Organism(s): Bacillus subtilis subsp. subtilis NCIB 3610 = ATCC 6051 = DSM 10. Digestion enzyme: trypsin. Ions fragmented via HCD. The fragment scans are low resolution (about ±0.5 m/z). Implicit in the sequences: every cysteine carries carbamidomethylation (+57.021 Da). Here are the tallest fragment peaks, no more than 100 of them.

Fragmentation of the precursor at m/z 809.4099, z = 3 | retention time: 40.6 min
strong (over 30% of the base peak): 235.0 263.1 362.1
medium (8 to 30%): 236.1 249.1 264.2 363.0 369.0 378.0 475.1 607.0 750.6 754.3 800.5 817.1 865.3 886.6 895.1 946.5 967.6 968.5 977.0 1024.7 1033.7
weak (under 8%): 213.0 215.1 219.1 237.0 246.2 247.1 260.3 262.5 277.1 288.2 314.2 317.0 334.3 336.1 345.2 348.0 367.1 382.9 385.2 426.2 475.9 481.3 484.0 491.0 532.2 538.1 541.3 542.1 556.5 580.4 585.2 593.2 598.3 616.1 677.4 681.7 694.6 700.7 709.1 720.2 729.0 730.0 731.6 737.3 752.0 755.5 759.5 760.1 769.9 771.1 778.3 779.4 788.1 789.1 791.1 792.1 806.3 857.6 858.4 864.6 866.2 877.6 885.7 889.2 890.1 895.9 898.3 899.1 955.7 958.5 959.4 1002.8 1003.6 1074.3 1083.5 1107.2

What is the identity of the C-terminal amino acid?
R (arginine).

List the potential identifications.
DFVLYGDVTGETYPDGRPIRR
Posterior probability: 98%

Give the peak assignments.
- 263.1: b2
- 235.0: a2
- 362.1: b3
- 977.0: y17^2
- 378.0: y6^2
- 363.0: b3+i
- 967.6: y17-H2O^2
- 754.3: y6
- 895.1: y16^2
- 607.0: y10-H2O^2
- 475.1: b4
- 865.3: b16^2
- 755.5: y6+i
- 541.3: y4

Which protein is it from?
Bis(5'-nucleosyl)-tetraphosphatase PrpE [asymmetrical] (prpE, O31614), residues 156 to 176.

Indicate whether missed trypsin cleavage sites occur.
Yes, 1: after R20.

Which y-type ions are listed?
y4, y6, y16 and y17.